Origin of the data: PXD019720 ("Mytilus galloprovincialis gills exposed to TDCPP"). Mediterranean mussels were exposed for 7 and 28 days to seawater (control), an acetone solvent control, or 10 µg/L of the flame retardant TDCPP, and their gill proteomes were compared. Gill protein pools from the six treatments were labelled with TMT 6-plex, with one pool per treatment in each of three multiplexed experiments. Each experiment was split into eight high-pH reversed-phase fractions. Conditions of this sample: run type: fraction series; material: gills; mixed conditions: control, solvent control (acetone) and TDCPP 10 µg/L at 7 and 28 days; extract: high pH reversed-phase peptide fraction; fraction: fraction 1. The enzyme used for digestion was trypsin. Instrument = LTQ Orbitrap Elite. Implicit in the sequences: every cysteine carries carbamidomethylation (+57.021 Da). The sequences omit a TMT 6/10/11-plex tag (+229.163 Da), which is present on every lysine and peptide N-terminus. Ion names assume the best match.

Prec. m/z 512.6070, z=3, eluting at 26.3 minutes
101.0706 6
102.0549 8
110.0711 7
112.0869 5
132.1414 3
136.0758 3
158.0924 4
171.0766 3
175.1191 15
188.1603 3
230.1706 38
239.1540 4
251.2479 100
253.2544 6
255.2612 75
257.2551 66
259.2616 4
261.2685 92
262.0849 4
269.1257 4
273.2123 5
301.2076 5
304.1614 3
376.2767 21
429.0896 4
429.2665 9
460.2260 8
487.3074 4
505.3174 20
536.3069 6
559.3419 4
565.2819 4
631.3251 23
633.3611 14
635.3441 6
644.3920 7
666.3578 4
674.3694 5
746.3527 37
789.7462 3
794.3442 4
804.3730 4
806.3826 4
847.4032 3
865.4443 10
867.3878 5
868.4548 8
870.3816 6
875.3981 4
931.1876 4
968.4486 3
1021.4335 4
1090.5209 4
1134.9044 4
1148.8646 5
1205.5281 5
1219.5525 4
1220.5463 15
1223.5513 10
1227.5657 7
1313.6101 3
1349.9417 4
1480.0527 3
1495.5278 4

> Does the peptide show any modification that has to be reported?
Negative.

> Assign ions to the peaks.
101.0706 = imm(Q), 102.0549 = imm(E), 112.0869 = imm(R-NH3), 230.1706 = cleaved tag, 273.2123 = a1, 301.2076 = b1, 376.2767 = y1, 429.2665 = b2, 487.3074 = y2-H2O, 505.3174 = y2, 631.3251 = b4, 644.3920 = y3-NH3, 746.3527 = b5, 847.4032 = a6, 875.3981 = b6, 1090.5209 = y7-NH3

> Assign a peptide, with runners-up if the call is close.
1) AQSDDEREK [near certain, 99%]

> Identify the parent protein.
PH domain-containing protein (MGAL_10B012484, A0A8B6GK12), residues 78 to 86.

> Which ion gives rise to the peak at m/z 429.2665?
The ion b2 gives the peak at m/z 429.2665; it corresponds to the first 2 residues (AQ), charge 1+.

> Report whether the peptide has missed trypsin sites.
1 altogether: after R7.